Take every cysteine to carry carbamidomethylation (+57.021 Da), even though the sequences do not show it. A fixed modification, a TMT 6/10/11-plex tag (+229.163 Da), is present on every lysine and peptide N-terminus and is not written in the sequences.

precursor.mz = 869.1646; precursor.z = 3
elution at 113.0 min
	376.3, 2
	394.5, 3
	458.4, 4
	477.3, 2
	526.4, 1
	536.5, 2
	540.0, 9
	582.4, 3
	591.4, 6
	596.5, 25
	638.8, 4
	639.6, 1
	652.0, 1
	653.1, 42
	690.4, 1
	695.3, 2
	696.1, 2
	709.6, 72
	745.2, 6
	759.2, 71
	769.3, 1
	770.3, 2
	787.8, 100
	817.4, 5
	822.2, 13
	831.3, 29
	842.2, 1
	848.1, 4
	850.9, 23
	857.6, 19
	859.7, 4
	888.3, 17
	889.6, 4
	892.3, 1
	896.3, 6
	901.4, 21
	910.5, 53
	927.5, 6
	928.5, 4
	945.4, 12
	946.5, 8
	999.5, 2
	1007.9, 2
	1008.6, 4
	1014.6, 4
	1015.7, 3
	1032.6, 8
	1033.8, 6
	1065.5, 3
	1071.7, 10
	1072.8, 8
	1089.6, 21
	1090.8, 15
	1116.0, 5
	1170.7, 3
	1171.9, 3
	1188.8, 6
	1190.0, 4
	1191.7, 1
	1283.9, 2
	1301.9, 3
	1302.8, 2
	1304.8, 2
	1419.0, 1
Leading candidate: NIYTHGYLILVGSGTPVNTK
Confidence: 99%
Mods: only the fixed ones | Monoisotopic mass: 2604.4681 Da | Error: +1.5 ppm | Explained intensity: 87% | Bonds covered: 12 of 19 | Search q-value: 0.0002 | Taxon: Paratrimastix pyriformis | Residues whose order the peaks leave open: N1-G6, P16-V17, N18-T19
Peak annotations:
ion	m/z
y1+	376.3
y5++	394.5
b6++	458.4
b7++	540.0
y3+	591.4
b8++	596.5
b9++	653.1
b10++	709.6
b11++	759.2
b12++ or y5+	787.8
b13-H2O++	822.2
b13++	831.3
b14-H2O++ or b14-NH3++	850.9
b14++	859.7
y6+	888.3
b15-H2O++ or b15-NH3++	901.4
b15++	910.5
y7-H2O+	927.5
y7+	945.4
y7+ isotope	946.5
y8-H2O+	1014.6
y8-H2O+ isotope	1015.7
y8+	1032.6
y8+ isotope	1033.8
y9-H2O+	1071.7
y9-H2O+ isotope	1072.8
y9+	1089.6
y9+ isotope	1090.8
b19++	1116.0
y10-H2O+	1170.7
y10+	1188.8
b8+	1191.7
y11+	1301.9
y11+ isotope	1302.8
b9+	1304.8

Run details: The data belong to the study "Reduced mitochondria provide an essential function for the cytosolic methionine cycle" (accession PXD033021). The sample analysed here came from Paratrimastix pyriformis. Recorded for this sample: material: cells; tmt channels: differential centrifugation subcellular fractions (LOPIT). Protease: trypsin. Mass spectrometer: Orbitrap Fusion. Fragmentation method: CID. Fragment tolerance: 0.5 m/z.